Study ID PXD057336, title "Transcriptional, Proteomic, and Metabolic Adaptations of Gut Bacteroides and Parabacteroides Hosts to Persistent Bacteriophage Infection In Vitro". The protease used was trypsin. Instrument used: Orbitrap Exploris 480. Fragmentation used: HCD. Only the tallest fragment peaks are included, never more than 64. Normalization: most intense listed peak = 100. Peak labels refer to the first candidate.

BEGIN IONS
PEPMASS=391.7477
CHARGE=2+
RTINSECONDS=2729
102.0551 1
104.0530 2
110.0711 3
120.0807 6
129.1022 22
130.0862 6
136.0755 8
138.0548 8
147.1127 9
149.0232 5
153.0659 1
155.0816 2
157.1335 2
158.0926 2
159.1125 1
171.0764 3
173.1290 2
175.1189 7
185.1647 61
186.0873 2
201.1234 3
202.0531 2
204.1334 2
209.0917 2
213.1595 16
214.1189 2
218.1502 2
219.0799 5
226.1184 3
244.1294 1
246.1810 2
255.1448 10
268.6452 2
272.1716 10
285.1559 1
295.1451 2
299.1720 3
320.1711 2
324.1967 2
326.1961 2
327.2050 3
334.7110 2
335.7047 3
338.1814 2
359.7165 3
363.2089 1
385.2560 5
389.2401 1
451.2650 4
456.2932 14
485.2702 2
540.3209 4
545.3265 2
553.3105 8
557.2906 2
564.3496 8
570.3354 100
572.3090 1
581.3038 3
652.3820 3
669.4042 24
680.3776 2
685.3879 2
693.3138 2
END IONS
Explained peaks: 175.1189 y(1), 272.1716 y(2), 385.2560 y(3), 456.2932 y(4), 570.3354 y(5), 669.4042 y(6), 213.1595 b(2), 327.2050 b(3), 158.0926 y(1)-NH3, 255.1448 y(2)-NH3, 553.3105 y(5)-NH3, 652.3820 y(6)-NH3, 185.1647 a(2), 186.0873 internal NA, 214.1189 internal VN, 285.1559 internal VNA, 299.1720 internal NAL
What it could be:
1) IVNALPR, high
Elemental formula: C35H63N11O9
Theoretical neutral mass: 781.4810 Da
Precursor error: -0.2 ppm
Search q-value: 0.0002
Observed mass: 781.481 Da
Residues the ladder does not order: none